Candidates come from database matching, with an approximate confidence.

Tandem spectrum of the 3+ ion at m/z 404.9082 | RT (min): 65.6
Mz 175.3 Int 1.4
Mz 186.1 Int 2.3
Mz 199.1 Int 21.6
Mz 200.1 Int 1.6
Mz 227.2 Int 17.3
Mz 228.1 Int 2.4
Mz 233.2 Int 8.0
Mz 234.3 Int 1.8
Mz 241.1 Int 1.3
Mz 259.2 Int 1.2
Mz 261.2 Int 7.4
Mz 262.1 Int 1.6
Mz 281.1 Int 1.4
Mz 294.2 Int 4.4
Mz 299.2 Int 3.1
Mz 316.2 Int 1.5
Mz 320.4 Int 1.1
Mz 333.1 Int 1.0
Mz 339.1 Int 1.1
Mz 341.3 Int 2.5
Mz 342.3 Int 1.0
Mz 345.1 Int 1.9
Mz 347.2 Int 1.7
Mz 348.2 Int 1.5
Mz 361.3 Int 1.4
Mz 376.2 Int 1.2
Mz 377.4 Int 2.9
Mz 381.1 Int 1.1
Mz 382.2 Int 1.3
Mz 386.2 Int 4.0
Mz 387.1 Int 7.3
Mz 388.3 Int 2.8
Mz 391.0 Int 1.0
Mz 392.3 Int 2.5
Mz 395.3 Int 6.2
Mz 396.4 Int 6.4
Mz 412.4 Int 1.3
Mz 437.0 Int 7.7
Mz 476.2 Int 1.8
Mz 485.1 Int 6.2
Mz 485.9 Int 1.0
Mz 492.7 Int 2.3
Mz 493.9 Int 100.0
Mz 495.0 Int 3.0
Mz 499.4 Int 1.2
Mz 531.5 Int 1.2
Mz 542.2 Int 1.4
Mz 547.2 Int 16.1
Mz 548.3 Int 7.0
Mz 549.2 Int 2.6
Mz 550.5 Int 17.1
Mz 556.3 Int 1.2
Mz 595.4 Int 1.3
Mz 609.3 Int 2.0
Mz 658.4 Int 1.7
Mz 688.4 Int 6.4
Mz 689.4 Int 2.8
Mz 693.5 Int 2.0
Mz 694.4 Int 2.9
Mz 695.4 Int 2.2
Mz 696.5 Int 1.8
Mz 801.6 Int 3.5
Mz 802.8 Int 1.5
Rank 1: LLNALGTHVFK
Estimated confidence: 0.99
Error: +0.1 ppm | Intensity explained: 59% | Bonds covered: 6 of 10 | Residues whose order the peaks leave open: G6-V9, F10-K11
Peak labels: 199.1 is a2; 227.2 is b2; 294.2 is y2; 341.3 is b3; 392.3 is y7-H2O++; 395.3 is b4-NH3; 437.0 is y8++; 493.9 is y9++; 550.5 is y10++; 688.4 is y6; 689.4 is y6 isotope; 801.6 is y7

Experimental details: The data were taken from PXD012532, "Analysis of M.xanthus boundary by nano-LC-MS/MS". The sample was taken from Myxococcus xanthus DK 1622. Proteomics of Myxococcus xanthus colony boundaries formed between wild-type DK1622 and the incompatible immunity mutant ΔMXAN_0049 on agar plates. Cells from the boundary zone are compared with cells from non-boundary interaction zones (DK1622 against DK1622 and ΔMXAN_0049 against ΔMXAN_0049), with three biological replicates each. Conditions of this sample: strain: DK1622; material: colony cells from interaction zone; medium: CTT agar (1.5%); pairing: wild type with wild type (non-boundary); genotype: wild type. Peptides were generated by digestion with trypsin. MS instrument: LTQ Orbitrap Velos | fragmentation: CID. Fragments were measured at unit resolution, so match them within 0.5 m/z.